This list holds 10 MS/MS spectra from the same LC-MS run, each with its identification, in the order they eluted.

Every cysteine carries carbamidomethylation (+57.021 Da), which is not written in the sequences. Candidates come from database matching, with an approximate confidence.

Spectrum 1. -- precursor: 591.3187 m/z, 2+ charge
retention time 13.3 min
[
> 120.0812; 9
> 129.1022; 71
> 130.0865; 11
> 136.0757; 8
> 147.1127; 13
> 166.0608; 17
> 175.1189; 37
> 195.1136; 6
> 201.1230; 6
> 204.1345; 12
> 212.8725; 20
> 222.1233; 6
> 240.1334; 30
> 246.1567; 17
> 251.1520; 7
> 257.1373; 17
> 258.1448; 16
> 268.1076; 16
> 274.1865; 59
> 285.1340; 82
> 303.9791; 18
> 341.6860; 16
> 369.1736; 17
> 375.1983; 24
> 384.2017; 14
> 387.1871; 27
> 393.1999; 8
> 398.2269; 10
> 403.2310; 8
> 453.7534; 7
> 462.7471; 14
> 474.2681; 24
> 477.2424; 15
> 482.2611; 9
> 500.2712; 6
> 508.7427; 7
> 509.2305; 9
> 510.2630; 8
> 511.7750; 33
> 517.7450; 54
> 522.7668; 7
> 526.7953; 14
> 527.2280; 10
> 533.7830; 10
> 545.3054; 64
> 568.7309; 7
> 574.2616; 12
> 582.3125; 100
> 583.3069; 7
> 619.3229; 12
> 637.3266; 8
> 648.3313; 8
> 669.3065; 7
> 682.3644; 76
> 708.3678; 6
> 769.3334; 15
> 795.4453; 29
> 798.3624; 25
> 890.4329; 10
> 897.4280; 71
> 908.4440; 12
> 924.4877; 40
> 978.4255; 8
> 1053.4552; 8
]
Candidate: EKELHAAEVR (0.99)
Precursor error: +2.4 ppm
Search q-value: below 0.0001
Observed mass: 1180.623 Da
Residues the ladder does not order: none
Ions assigned:
175.1189,y1
240.1334,b2-H2O
251.1520,int. LH
258.1448,b2
274.1865,y2
341.6860,y6^2
369.1736,b3-H2O
387.1871,b3
398.2269,y7^2
403.2310,y3
462.7471,y8^2
474.2681,y4
482.2611,b4-H2O
500.2712,b4
526.7953,y9^2
545.3054,y5
582.3125,prec-H2O^2
619.3229,b5-H2O
637.3266,b5
682.3644,y6
708.3678,b6
795.4453,y7
890.4329,b8-H2O
908.4440,b8
924.4877,y8

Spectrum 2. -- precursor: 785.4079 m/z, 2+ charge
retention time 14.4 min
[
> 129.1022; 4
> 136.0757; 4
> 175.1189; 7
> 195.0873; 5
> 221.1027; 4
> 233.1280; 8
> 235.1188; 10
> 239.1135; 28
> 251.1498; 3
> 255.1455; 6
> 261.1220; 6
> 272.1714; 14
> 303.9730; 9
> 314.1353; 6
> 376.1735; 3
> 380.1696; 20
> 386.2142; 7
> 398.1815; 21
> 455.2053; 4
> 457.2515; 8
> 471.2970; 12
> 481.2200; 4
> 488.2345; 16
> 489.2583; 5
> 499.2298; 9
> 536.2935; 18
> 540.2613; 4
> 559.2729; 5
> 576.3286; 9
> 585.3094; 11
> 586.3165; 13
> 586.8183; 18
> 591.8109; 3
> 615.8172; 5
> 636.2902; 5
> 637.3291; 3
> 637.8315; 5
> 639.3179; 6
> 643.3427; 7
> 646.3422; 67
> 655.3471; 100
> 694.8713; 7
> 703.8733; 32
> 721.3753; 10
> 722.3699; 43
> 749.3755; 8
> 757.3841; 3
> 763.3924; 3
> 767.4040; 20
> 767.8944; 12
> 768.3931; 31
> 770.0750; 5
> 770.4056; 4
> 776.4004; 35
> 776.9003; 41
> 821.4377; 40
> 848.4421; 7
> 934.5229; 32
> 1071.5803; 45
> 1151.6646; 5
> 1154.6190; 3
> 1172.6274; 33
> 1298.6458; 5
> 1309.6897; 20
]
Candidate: YPHTHLVHQANPR (0.99)
Precursor error: +3.3 ppm
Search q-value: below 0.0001
Observed mass: 1568.801 Da
Residues the ladder does not order: none
Ions assigned:
136.0757,Y immonium
175.1189,y1
221.1027,int. HT-H2O
233.1280,a2
235.1188,int. PH
239.1135,int. HT
251.1498,int. HL
255.1455,y2-NH3
261.1220,b2
272.1714,y2
376.1735,int. HTH
380.1696,b3-H2O
386.2142,y3
398.1815,b3
457.2515,y4
481.2200,b4-H2O
489.2583,int. HTHL
499.2298,b4
536.2935,y9^2
585.3094,y5
586.8183,y10^2
636.2902,b5
646.3422,y11-H2O^2
655.3471,y11^2
694.8713,y12-H2O^2
703.8733,y12^2
721.3753,a6
722.3699,y6
749.3755,b6
776.4004,prec-H2O^2
776.9003,prec-H2O^2+i
821.4377,y7
848.4421,b7
934.5229,y8
1071.5803,y9
1154.6190,y10-H2O
1172.6274,y10
1298.6458,b11
1309.6897,y11

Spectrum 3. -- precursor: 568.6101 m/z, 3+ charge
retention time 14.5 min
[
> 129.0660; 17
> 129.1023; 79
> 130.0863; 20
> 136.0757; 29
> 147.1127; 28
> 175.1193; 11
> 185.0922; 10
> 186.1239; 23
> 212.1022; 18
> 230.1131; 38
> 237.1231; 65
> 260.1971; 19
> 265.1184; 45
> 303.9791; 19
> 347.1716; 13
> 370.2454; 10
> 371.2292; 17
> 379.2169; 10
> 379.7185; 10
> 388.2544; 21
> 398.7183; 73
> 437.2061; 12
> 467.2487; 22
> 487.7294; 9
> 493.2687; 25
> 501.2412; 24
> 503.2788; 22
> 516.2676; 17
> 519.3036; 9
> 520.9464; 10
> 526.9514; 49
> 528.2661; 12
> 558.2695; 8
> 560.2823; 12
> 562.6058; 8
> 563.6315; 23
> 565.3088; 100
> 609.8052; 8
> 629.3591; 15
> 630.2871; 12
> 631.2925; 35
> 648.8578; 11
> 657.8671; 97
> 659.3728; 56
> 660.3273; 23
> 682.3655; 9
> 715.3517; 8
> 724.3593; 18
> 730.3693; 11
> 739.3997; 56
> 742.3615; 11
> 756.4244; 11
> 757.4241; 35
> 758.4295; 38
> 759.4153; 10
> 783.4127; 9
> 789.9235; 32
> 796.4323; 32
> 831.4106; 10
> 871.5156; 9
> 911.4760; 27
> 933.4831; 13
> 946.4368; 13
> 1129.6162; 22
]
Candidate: RQTDEKDTVDFHGR (0.90)
Precursor error: +3.6 ppm
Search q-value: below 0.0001
Observed mass: 1702.808 Da
Residues the ladder does not order: R1-D4, F11-G13
Ions assigned:
175.1193,y1
437.2061,b7^2
487.7294,b8^2
501.2412,b4
516.2676,y4
562.6058,prec-H2O^3
630.2871,b5
631.2925,y5
730.3693,y6
831.4106,y7
946.4368,y8

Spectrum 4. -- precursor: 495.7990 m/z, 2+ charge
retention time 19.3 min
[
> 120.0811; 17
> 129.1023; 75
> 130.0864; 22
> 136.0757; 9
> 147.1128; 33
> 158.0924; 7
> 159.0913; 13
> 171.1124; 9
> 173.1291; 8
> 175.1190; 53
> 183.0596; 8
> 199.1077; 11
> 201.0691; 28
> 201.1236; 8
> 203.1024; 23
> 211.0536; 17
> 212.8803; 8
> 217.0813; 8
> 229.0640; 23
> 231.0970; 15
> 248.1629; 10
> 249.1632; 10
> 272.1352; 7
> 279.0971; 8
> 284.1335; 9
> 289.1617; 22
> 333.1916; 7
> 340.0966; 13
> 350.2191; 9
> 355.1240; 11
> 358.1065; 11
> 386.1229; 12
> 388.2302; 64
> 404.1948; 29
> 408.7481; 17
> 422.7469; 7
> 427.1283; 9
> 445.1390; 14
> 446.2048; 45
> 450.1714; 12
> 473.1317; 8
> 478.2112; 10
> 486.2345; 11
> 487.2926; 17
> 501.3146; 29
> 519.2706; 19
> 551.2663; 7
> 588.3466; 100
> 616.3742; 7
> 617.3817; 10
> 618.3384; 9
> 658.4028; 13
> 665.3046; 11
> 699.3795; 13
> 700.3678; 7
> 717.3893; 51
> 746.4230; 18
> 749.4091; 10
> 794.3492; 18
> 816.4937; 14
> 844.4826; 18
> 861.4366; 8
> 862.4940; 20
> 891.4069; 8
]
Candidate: KIRPYWK (0.90)
Precursor error: +2.4 ppm
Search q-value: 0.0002
Observed mass: 989.583 Da
Residues the ladder does not order: R3-Y5
Ions assigned:
129.1023,y1-H2O
130.0864,y1-NH3
136.0757,Y immonium
147.1128,y1
159.0913,W immonium
333.1916,y2
422.7469,b6^2
658.4028,b5
749.4091,y5
844.4826,b6
862.4940,y6
Probably mixed in: TPENFPCK/2 at m/z 496.73, with b2 199.1077, y3 404.1948, y4 551.2663, y5 665.3046, y6 794.3492, y7 891.4069

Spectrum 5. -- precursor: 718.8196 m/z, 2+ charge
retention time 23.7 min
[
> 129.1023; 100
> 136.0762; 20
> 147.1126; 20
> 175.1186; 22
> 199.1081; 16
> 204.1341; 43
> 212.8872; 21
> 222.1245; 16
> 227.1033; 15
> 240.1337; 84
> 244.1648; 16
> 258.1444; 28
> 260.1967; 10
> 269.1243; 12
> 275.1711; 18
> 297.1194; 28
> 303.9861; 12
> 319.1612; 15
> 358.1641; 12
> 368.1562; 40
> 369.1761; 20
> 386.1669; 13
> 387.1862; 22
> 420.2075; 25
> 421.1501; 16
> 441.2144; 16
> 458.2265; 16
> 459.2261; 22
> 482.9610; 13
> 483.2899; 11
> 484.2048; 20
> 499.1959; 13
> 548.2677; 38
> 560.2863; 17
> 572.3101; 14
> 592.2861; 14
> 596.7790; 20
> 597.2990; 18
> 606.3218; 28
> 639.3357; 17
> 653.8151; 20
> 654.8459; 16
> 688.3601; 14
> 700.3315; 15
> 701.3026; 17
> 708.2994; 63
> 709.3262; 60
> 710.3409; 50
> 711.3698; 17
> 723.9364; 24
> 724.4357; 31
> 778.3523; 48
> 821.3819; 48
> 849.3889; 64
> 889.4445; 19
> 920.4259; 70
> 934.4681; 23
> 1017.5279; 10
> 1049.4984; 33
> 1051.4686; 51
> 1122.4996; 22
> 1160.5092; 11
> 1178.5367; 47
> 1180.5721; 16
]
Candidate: EGGAAMAAGESMAQR (0.99)
Precursor error: +4.3 ppm
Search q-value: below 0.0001
Observed mass: 1435.625 Da
Residues the ladder does not order: E1-A4, G9-E10, S11-Q14
Ions assigned:
175.1186,y1
297.1194,b4-H2O
368.1562,b5-H2O
386.1669,b5
499.1959,b6-H2O
592.2861,y5
778.3523,y7
849.3889,y8
920.4259,y9
1051.4686,y10
1122.4996,y11

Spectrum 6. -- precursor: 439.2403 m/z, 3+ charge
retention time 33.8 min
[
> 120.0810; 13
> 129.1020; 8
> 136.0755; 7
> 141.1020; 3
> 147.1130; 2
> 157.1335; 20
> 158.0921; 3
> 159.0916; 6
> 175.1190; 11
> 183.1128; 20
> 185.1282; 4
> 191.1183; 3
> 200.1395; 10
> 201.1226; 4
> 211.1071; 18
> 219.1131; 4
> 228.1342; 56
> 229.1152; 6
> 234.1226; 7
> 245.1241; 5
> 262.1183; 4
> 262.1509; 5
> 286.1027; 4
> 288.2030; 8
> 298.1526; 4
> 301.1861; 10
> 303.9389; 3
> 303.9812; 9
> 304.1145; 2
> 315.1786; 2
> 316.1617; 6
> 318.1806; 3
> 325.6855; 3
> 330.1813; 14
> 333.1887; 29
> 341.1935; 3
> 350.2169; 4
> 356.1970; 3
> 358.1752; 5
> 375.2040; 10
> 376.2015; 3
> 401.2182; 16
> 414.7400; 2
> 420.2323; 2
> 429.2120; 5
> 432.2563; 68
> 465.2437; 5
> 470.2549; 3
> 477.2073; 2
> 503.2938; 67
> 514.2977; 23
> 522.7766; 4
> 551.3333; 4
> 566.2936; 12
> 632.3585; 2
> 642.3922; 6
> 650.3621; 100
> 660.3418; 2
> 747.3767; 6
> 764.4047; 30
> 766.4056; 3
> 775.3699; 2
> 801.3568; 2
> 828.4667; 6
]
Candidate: ALSSEWKPEIR (0.99)
Precursor error: +4.5 ppm
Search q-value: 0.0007
Observed mass: 1314.699 Da
Residues the ladder does not order: A1-L2, S4-E5, P8-E9
Ions assigned:
157.1335,a2
158.0921,y1-NH3
159.0916,W immonium
175.1190,y1
185.1282,b2
288.2030,y2
414.7400,y6^2
470.2549,y7-H2O^2
514.2977,y4
522.7766,y8^2
566.2936,y9^2
642.3922,y5
828.4667,y6
Probably mixed in: LNFAVASR/2 at m/z 439.25, with b2 228.1342, y2 262.1509, y3 333.1887, b3 375.2040, y4 432.2563, y5 503.2938, y6 650.3621, y7 764.4047

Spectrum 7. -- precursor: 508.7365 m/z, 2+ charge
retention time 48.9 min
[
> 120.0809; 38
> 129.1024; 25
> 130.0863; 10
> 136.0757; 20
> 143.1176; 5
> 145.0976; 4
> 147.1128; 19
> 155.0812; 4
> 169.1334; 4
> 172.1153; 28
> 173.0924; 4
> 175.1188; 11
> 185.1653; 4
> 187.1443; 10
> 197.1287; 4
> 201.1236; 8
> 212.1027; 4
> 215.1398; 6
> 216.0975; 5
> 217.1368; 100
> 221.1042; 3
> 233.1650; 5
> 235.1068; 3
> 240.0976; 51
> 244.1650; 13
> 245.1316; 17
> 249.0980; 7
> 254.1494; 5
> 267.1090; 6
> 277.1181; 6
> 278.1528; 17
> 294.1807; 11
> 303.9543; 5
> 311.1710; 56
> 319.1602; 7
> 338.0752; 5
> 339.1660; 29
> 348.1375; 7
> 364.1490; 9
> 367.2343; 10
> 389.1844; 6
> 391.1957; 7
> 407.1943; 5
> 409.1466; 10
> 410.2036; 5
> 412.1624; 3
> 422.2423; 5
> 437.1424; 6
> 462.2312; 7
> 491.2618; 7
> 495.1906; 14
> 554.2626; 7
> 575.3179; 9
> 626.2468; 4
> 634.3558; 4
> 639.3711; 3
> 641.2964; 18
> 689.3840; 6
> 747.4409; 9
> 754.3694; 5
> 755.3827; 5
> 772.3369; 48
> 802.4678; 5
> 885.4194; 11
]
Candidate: MIMSFEMK (0.99)
Precursor error: +4.3 ppm
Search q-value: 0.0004
Observed mass: 1015.458 Da
Residues the ladder does not order: none
Ions assigned:
120.0809,F immonium
129.1024,y1-H2O
130.0863,y1-NH3
147.1128,y1
217.1368,a2
245.1316,b2
278.1528,y2
364.1490,int. SFE
389.1844,y3-H2O
407.1943,y3
495.1906,int. MSFE
554.2626,y4
641.2964,y5
772.3369,y6
885.4194,y7

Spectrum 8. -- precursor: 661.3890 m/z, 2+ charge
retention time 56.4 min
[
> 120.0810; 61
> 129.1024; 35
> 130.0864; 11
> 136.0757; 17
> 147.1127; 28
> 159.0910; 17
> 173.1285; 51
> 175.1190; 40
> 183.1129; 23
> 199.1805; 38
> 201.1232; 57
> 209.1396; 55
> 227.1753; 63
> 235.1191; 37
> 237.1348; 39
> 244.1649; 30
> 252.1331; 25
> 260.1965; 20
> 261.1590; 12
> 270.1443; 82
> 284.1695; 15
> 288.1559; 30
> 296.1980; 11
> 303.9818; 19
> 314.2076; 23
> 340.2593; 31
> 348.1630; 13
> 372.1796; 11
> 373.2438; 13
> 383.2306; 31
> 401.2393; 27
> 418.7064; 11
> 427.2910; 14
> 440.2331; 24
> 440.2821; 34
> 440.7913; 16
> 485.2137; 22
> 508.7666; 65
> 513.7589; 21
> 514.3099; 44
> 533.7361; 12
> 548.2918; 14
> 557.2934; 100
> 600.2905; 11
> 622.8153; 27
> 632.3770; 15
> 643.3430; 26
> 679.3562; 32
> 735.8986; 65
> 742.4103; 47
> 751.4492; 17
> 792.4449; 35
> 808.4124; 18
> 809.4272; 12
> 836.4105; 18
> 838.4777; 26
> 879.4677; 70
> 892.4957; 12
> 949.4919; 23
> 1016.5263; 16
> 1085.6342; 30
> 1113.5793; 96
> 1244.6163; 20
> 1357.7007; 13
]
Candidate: HVEWVNALILK (0.90)
Precursor error: +6.1 ppm
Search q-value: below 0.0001
Observed mass: 1320.763 Da
Residues the ladder does not order: H1-V2, E3-A7
Ions assigned:
129.1024,y1-H2O
130.0864,y1-NH3
147.1127,y1
159.0910,W immonium
209.1396,a2
237.1348,b2
260.1965,y2
348.1630,b3-H2O
418.7064,b7^2
808.4124,a7
836.4105,b7
949.4919,b8
1085.6342,y9
Probably mixed in: LSSLIILMPHHVEPLER/3 at m/z 662.04, with y1 175.1190, b2 201.1232, b3 288.1559, b4 401.2393, y5 643.3430, y6 742.4103, y7 879.4677, y8 1016.5263, y9 1113.5793, y10 1244.6163, y11 1357.7007

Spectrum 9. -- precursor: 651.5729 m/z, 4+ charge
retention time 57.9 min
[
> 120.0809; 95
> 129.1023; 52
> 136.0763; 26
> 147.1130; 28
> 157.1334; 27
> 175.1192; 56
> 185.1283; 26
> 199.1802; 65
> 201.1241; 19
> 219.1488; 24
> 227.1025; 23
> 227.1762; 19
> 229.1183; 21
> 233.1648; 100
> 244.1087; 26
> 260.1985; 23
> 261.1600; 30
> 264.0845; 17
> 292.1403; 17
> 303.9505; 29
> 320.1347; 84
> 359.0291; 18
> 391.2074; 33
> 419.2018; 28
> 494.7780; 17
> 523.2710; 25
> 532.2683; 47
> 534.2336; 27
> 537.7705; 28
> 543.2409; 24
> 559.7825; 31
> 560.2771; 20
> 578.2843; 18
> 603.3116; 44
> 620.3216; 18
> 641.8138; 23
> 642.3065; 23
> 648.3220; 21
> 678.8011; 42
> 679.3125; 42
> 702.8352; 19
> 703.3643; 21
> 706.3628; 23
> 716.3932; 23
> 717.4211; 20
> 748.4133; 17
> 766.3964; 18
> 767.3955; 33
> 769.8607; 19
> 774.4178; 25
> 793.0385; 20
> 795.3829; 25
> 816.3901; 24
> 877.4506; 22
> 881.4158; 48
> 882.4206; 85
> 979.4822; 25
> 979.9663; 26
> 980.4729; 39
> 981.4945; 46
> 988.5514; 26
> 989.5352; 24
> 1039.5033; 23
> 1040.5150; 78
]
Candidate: LLCMKPVVEETMQDIHFHYGR (0.90)
Precursor error: +5.0 ppm
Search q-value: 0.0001
Observed mass: 2602.262 Da
Residues the ladder does not order: C3-K5, P6-V7, V8-E10, T11-I15, H18-G20
Ions assigned:
120.0809,F immonium
136.0763,Y immonium
175.1192,y1
199.1802,a2
227.1762,b2
532.2683,y4
578.2843,y9-NH3^2
642.3065,b16^3
702.8352,y11^2
793.0385,y19^3
816.3901,y6
881.4158,y14^2
979.4822,y16^2

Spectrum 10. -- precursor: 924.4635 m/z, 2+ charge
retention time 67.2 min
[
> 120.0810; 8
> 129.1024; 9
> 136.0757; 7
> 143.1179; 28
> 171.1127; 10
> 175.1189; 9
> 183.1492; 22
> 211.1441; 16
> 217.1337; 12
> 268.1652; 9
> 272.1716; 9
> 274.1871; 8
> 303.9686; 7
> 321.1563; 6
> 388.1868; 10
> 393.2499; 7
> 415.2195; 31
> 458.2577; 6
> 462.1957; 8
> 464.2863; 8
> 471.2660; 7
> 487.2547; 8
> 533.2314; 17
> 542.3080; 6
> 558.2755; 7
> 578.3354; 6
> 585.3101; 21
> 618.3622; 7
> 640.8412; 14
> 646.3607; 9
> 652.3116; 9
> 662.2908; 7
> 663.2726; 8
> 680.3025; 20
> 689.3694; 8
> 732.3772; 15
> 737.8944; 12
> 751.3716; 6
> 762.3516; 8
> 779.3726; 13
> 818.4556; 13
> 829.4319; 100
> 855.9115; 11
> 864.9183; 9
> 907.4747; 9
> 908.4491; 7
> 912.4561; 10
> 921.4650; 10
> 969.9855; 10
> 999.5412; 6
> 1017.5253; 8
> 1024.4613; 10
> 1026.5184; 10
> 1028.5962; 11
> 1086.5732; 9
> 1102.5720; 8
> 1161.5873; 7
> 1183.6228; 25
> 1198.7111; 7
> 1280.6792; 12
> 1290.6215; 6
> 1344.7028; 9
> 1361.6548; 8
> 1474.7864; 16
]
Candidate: [Gln->pyro-Glu]-QYIVAEFEQGHQFLR (0.90)
Precursor error: +6.6 ppm
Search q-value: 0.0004
Observed mass: 1846.912 Da
Residues the ladder does not order: Q1-I3, F7-L14
Ions assigned:
120.0810,F immonium
136.0757,Y immonium
175.1189,y1
388.1868,b3
487.2547,b4
1161.5873,y9
1290.6215,y10
1361.6548,y11
Probably mixed in: AVPIPPHPIYIPPSMMEHTLPPPPSGLPFNAQPR/4 at m/z 924.74, with b2 171.1127, b3 268.1652, y2 272.1716, y4 471.2660, y5 585.3101, y6 732.3772, y7 829.4319, y9 999.5412, y10 1086.5732, y11 1183.6228, y12 1280.6792, y14 1474.7864

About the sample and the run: Source species: Homo sapiens. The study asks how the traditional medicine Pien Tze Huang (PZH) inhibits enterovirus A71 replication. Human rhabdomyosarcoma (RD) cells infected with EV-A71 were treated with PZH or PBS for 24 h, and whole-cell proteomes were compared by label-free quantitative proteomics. The sample: run type: blank. Proteolysis: trypsin. The instrument in this experiment was Q Exactive HF; ions were fragmented by HCD.